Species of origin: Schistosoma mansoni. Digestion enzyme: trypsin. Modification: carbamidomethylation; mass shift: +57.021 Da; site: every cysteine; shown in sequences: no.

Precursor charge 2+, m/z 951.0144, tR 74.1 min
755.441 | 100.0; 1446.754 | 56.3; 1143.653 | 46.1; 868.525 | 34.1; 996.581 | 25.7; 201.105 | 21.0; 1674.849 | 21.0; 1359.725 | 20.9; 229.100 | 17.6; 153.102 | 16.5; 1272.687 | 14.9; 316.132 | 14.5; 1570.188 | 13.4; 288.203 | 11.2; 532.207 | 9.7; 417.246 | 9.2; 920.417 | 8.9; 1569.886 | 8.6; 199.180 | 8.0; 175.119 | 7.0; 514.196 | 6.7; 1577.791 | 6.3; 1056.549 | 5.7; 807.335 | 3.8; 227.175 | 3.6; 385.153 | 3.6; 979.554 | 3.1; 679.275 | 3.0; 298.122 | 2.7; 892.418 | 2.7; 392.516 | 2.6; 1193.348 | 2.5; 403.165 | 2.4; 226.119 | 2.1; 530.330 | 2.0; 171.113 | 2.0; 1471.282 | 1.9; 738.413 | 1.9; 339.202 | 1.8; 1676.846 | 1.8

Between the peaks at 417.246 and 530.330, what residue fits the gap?
The match is leucine or isoleucine (L/I): gap 113.084, residue mass 113.084.

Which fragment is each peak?
- 175.119: y1 +R
- 288.203: y2 +L
- 417.246: y3 +E
- 530.330: y4 +I
- 755.441: y6 +PQ
- 868.525: y7 +L
- 996.581: y8 +Q
- 1143.653: y9 +F
- 1272.687: y10 +E
- 1359.725: y11 +S
- 1446.754: y12 +S
- 1577.791: y13 +M
- 1674.849: y14 +P
- 227.175: b2 +LL
- 738.413: y6-17
- 979.554: y8-17
- 199.180: a2
- 201.105: int(PM-28)
- 226.119: int(PQ)
- 229.100: int(PM)
- 298.122: int(PMS-18)
- 316.132: int(PMS)
- 339.202: int(QLP)
- 403.165: int(PMSS)
- 532.207: int(PMSSE)
- 679.275: int(PMSSEF)

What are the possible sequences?
LLPMSSEFQLPQIELR
Est. probability: 0.99

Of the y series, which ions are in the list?
y1, y2, y3, y4, y6, y7, y8, y9, y10, y11, y12, y13 and y14.